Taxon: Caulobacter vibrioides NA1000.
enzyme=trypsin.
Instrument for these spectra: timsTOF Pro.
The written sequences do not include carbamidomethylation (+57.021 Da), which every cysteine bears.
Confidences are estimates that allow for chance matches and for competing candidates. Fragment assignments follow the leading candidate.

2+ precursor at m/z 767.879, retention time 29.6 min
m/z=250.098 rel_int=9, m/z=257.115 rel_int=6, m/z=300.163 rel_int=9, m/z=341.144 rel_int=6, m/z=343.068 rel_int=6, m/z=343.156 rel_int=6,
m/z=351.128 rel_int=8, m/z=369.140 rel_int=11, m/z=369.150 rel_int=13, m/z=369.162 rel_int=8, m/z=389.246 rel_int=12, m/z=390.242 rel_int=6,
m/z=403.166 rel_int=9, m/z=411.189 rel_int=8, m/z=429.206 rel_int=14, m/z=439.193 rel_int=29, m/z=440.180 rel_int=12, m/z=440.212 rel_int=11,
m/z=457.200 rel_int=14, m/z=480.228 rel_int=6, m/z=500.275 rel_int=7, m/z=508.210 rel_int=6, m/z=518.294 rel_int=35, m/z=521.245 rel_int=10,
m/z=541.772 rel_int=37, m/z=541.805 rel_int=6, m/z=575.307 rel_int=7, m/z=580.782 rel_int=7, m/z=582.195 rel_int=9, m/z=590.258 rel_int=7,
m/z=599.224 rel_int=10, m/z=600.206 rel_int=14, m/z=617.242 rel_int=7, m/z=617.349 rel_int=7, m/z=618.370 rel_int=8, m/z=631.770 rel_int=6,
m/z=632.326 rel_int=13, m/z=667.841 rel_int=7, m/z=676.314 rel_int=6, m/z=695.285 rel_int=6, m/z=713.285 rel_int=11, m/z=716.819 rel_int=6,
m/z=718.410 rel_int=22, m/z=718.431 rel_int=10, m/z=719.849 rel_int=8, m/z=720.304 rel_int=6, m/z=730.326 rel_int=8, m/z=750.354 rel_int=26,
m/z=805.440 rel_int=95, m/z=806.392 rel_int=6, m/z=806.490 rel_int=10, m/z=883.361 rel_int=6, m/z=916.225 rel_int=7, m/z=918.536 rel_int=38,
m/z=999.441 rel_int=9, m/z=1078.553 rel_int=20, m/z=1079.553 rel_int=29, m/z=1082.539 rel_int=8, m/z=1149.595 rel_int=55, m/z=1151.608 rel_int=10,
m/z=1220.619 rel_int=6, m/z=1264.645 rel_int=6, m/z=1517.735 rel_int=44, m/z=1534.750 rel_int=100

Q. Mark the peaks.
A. 389.25: y3+ | 518.29: y4+ | 718.41: y6+ | 805.44: y7+ | 918.54: y8+ | 1078.55: y9+ | 1149.60: y10+ | 575.31: y10++ | 632.33: y11++ | 667.84: y12++ | 457.20: b5+ | 617.24: b6+ | 730.33: b7+ | 500.28: y4-H2O+ | 369.14: b4-NH3+ | 439.19: b5-H2O+ | 440.18: b5-NH3+ | 599.22: b6-H2O+ | 600.21: b6-NH3+ | 713.29: b7-NH3+ | 999.44: b10-H2O+ | 1534.75: precursor+

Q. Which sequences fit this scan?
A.
1) EAANACLSTVETLR, almost certain, 99%